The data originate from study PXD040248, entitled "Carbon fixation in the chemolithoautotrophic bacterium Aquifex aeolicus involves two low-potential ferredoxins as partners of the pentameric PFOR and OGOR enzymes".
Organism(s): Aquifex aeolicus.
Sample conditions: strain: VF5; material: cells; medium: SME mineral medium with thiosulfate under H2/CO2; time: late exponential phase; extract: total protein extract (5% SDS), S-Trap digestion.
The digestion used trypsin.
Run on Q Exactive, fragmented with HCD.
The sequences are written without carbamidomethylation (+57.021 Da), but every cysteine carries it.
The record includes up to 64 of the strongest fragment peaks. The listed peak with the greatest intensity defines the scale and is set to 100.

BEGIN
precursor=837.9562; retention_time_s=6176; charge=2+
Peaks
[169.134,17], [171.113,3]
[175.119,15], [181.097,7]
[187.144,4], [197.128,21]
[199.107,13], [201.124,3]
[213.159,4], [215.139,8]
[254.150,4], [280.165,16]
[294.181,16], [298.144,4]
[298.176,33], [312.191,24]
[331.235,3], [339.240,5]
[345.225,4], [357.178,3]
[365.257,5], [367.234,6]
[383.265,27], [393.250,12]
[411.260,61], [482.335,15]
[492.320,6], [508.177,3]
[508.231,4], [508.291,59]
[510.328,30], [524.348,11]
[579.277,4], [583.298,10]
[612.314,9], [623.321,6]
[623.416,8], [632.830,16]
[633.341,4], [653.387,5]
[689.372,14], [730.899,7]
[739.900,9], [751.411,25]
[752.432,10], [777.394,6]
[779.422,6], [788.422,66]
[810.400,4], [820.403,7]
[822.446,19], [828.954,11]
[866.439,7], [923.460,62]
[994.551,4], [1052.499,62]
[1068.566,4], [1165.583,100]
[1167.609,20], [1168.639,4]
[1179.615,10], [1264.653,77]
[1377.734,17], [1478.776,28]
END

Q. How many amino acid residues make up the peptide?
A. It contains 15 residues.

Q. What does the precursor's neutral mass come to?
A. From (m/z − 1.00728) × 2 we get 1673.898 Da.

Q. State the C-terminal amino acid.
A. Arginine, written R.

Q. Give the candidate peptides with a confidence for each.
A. VPTIVIEGDKDYGIR
Confidence: 99%

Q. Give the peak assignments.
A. 175.119: y1, 345.225: y3, 508.291: y4, 623.321: y5, 751.411: y6, 866.439: y7, 923.460: y8, 1052.499: y9, 1165.583: y10, 583.298: y10++, 1264.653: y11, 632.830: y11++, 1377.734: y12, 689.372: y12++, 1478.776: y13, 739.900: y13++, 788.422: y14++, 197.128: b2, 298.176: b3, 411.260: b4, 510.328: b5, 623.416: b6, 730.899: y13-H2O++, 779.422: y14-H2O++, 280.165: b3-H2O, 393.250: b4-H2O, 492.320: b5-H2O, 169.134: a2, 383.265: a4, 482.335: a5, 828.954: precursor-H2O++, 171.113: internal GI, 181.097: internal PT-H2O, 187.144: internal TI-CO, 199.107: internal PT, 213.159: internal IV, 215.139: internal TI, 294.181: internal PTI-H2O, 312.191: internal PTI, 524.348: internal PTIVI, 653.387: internal PTIVIE

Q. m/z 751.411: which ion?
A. You are looking at y6 at m/z 751.411, which corresponds to the last 6 residues (KDYGIR), charge 1+.